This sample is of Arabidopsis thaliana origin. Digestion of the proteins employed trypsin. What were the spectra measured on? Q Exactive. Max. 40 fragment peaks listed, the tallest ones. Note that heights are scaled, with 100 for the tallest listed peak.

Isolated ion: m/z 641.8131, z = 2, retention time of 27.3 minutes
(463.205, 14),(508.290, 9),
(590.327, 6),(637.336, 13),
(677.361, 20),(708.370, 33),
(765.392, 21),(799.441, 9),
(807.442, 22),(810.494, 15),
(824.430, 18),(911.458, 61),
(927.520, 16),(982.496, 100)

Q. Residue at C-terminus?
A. That is arginine (R).

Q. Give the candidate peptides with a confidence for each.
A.
1) NWASFSTGEKR | 99%

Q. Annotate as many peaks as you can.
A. 982.496 y9+, 911.458 y8+, 677.361 y6+, 824.430 y7+, 590.327 y5+